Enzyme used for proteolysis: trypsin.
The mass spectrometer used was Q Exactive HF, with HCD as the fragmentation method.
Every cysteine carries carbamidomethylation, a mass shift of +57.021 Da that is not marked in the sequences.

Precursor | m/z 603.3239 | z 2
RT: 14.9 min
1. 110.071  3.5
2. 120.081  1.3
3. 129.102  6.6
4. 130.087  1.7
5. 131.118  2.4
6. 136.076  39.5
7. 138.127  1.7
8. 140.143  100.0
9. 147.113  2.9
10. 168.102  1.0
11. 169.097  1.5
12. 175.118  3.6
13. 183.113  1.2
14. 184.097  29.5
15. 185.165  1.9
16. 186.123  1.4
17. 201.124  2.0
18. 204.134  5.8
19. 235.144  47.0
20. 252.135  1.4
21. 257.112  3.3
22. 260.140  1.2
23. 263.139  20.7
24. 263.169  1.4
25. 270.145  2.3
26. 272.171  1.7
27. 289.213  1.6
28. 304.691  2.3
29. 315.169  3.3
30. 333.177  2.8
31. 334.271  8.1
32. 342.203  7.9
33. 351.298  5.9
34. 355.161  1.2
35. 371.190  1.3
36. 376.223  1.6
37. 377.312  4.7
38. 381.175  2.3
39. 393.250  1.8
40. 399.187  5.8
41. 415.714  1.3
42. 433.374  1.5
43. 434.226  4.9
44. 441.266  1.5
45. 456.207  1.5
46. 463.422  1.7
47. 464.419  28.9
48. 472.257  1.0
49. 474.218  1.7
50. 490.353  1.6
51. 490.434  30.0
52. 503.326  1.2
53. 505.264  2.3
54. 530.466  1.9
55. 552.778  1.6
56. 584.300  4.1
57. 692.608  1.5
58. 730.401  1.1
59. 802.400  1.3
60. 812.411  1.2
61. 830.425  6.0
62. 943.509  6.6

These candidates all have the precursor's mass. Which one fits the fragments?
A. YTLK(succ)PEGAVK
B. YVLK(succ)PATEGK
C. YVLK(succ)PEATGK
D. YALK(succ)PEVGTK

Selected: B, YVLK(succ)PATEGK.

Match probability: 99%
Labelled peaks: 129.102: y1-H2O; 130.087: y1-NH3; 136.076: Imm-Y; 147.113: y1; 186.123: y2-H2O; 204.134: y2; 235.144: a2; 252.135: int PAT-H2O; 263.139: b2; 270.145: int PAT; 315.169: y3-H2O; 333.177: y3; 376.223: b3; 399.187: int PATE; 415.714: y7²⁺; 434.226: y4; 456.207: int PATEG; 472.257: y8²⁺; 505.264: y5; 584.300: y6-H2O; 812.411: y7-H2O; 830.425: y7; 943.509: y8